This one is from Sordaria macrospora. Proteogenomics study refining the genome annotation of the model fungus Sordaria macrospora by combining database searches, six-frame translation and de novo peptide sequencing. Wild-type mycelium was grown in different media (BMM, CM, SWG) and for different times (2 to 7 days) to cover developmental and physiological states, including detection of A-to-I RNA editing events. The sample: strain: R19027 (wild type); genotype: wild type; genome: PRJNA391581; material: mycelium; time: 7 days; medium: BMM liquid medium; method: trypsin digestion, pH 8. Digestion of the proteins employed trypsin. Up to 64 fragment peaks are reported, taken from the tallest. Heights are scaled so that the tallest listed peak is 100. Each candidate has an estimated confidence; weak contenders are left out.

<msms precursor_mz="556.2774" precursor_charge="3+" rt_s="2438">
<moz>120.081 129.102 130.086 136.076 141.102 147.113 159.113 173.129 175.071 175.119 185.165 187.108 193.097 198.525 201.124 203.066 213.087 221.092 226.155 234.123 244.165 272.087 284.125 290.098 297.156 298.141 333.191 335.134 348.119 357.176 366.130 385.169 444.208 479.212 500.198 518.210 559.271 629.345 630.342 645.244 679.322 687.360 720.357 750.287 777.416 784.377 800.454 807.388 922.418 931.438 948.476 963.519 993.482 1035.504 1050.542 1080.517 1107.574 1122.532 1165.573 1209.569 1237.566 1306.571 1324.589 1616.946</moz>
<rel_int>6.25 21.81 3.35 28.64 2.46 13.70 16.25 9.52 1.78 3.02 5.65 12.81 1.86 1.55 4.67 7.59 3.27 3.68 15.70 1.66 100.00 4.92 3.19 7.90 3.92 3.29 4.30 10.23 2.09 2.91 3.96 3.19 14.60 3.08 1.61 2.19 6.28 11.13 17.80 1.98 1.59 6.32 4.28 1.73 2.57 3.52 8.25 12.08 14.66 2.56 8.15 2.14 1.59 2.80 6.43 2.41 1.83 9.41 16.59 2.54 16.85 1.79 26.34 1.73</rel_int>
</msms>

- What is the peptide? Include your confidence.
  VSDSIDSYIKAEDPK
Match confidence: 0.99

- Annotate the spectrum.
  129.10 -> y1-18, 130.09 -> y1-17, 136.08 -> imm. Y, 147.11 -> y1, 159.11 -> a2, 173.13 -> SI-28 internal, 175.07 -> SD-28 internal, 187.11 -> b2, 201.12 -> SI internal, 203.07 -> SD internal, 213.09 -> DP internal, 226.16 -> y2-18, 244.17 -> y2, 272.09 -> SDS-18 internal, 284.13 -> b3-18, 290.10 -> SDS internal, 348.12 -> DSY-18 internal, 366.13 -> DSY internal, 444.21 -> KAED internal, 479.21 -> IDSY internal, 559.27 -> y5, 687.36 -> y6, 784.38 -> y14^2, 800.45 -> y7, 963.52 -> y8, 1050.54 -> y9, 1165.57 -> y10

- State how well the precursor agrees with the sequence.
  Taking 556.2772 as the calculated m/z, the error equals +0.4 ppm.

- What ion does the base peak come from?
  For m/z 244.165, the assignment is y2: the last 2 residues (PK), charge 1+.